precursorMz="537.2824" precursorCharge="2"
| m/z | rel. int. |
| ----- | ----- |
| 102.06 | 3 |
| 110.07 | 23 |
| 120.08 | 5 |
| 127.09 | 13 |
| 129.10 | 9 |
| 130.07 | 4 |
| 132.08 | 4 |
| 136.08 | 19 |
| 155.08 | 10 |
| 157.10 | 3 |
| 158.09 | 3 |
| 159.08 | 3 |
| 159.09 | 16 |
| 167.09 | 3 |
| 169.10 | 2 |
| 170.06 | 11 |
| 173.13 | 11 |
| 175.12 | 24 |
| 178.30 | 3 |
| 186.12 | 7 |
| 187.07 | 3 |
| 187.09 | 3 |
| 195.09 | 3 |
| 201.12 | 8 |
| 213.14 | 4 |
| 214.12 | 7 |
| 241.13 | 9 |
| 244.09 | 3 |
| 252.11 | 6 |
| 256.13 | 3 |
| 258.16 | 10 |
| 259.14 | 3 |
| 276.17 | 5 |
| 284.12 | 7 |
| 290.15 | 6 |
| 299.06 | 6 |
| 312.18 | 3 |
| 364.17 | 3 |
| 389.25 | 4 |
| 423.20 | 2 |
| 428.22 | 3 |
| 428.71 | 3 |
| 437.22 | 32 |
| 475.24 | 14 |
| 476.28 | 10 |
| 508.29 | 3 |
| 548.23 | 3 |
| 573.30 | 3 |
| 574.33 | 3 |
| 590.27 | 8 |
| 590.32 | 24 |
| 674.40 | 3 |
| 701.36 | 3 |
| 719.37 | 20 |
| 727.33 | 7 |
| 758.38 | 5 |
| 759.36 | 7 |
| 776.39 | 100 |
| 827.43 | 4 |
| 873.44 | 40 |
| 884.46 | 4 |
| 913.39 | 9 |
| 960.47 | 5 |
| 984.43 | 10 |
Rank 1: LSPGENSLTR (0.99)
Modified residues: none | Calculated monoisotopic mass: 1072.5513 Da | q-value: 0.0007 | From protein: Tyrosinase copper-binding domain-containing protein (O3P69_015072, A0AAW0T4A0) | Protein's organism: Scylla paramamosain | Observed mass: 1072.550 Da | Order not fixed by the main ion series: none
Fragment ions:
ion	m/z
y7+	776.39
y8+	873.44
y8++	437.22
y5+	590.32
y1+	175.12
y6+	719.37
internal PG-CO	127.09
a2+	173.13
internal PG	155.08
y4+	476.28
b2+	201.12
internal PGE	284.12
y7-NH3+	759.36
y7-H2O+	758.38
y2+	276.17
y9+	960.47
y3+	389.25
internal EN	244.09
y1-NH3+	158.09
internal GE	187.07
imm. E	102.06
y5-NH3+	573.30
y8-H2O++	428.22
y6-H2O+	701.36
y8-NH3++	428.71
internal GE-CO	159.08
y2-NH3+	259.14

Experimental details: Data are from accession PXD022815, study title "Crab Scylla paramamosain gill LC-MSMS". The sample was sourced from Scylla paramamosain. Enzymatic digestion was performed using trypsin. Instrument: Orbitrap Fusion Lumos, HCD.